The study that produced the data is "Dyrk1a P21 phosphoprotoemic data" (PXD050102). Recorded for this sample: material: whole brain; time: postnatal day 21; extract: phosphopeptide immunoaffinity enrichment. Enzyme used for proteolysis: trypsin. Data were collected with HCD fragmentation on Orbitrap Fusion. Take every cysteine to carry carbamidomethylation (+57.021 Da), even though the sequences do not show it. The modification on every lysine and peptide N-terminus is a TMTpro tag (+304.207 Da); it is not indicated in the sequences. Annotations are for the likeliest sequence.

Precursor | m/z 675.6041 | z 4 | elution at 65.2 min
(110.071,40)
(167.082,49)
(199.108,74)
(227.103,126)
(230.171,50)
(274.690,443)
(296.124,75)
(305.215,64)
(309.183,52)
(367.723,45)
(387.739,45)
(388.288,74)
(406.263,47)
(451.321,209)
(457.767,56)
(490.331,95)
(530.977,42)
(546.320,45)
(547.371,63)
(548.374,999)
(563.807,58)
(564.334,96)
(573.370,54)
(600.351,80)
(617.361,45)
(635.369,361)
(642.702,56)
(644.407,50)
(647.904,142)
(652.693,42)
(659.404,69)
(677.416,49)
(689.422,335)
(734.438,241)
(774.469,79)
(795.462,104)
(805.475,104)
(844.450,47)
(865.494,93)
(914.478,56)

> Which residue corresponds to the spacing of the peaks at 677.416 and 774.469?
Measured gap 97.053 versus residue mass 97.053: a match to proline (P).

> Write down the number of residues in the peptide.
A total of 17 residues.

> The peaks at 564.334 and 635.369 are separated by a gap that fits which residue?
The peaks are 71.035 apart, matching alanine (A) with residue mass 71.037.

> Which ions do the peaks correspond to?
m/z 451.321: y1
m/z 548.374: y2
m/z 274.690: y2^2
m/z 677.416: y3
m/z 774.469: y4
m/z 387.739: y4^2
m/z 406.263: b1
m/z 564.334: b3
m/z 635.369: b4
m/z 734.438: b5
m/z 805.475: b6
m/z 647.904: b8^2
m/z 844.450: b11^2
m/z 659.404: y3-H2O
m/z 457.767: y6-H3PO4^2
m/z 563.807: y8-H3PO4^2
m/z 546.320: b3-H2O
m/z 617.361: b4-H2O
m/z 689.422: b9-H3PO4^2
m/z 795.462: b11-H3PO4^2
m/z 914.478: b13-H3PO4^2
m/z 199.108: internal PE-CO
m/z 227.103: internal PE
m/z 490.331: internal GK
m/z 305.215: whole tag

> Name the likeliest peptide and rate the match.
{"TASAVAGKT[Phospho]PDAS[Phospho]PEPK": "confident, 99%"}

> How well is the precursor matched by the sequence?
Referenced to the computed m/z of 675.6023, the error is +2.6 ppm.